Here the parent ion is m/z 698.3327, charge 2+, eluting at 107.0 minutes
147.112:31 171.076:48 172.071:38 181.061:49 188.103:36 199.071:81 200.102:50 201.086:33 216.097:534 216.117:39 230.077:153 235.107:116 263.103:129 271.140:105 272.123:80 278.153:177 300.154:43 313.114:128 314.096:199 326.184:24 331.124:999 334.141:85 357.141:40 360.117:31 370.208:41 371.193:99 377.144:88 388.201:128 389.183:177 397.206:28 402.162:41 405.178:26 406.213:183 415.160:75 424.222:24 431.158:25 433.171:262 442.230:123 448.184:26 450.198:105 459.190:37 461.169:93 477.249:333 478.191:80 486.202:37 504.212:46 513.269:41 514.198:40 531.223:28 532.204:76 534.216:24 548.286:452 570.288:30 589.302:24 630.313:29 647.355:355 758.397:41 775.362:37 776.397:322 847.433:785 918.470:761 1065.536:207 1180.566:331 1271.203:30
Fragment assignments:
147.112 y1
278.153 y2
406.213 y3
477.249 y4
548.286 y5
647.355 y6
776.397 y7
847.433 y8
424.222 y8²⁺
918.470 y9
1065.536 y10
1180.566 y11
216.097 b2
331.124 b3
478.191 b4
388.201 y3-H2O
389.183 y3-NH3
199.071 b2-NH3
313.114 b3-H2O
314.096 b3-NH3
461.169 b4-NH3
531.223 b5-H2O
532.204 b5-NH3
188.103 a2
450.198 a4
200.102 internal-AQ
201.086 internal-AE
230.077 internal-ND
235.107 internal-DF-CO
263.103 internal-DF
271.140 internal-AAQ
272.123 internal-AAE
300.154 internal-AEV
334.141 internal-DFA
370.208 internal-VAAQ
371.193 internal-AAEV
377.144 internal-NDF
405.178 internal-DFAA
448.184 internal-NDFA
Best match: TNDFAAEVAAQMK
Match probability: 99%
Modifications: none
Intensity explained: 86%
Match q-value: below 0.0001
From protein: Elongation factor Ts (tsf, P61331)
Location: 294-306
Taxon: Bdellovibrio bacteriovorus

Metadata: Sample details: organism: Bdellovibrio bacteriovorus; material: cells; extract: whole cell extract; method: Q Exactive, HCD, 120 min gradient. Digestion protease: trypsin. Fragmentation type: HCD.